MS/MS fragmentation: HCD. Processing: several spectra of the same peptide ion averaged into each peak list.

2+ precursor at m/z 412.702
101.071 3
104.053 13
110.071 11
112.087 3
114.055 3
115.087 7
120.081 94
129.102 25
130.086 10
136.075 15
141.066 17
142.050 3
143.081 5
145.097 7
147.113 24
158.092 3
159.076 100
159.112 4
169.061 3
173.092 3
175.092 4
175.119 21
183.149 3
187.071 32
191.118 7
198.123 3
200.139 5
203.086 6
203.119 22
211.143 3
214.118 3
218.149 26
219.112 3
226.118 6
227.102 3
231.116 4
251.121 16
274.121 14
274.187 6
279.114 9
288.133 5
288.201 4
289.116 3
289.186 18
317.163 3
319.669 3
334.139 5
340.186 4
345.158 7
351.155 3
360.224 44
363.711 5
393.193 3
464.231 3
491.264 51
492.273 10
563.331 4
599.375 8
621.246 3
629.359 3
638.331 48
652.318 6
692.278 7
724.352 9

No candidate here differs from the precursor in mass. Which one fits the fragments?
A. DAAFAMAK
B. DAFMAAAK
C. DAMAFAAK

B: DAFMAAAK. Matched ions (b and y): 5 for A, 9 for B and 6 for C.

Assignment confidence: 99%
Annotated peaks:
a(2) 159.076
imm(F) 120.081
y(5) 491.264
y(6) 638.331
y(4) 360.224
b(2) 187.071
y(2) 218.149
y(1)-H2O 129.102
y(1) 147.113
y(3) 289.186
internal FM-CO 251.121
internal MAA 274.121
imm(M) 104.053
y(5) 13C 492.273
y(1)-NH3 130.086
internal FM 279.114
internal AA-CO 115.087
internal AF-CO 191.118
internal MAAA 345.158
internal MA 203.086
b(3) 334.139
y(2)-H2O 200.139
internal AA 143.081
internal MA-CO 175.092
y(6)²⁺ 319.669
internal AAA 214.118
internal AF 219.112
b(2)-H2O 169.061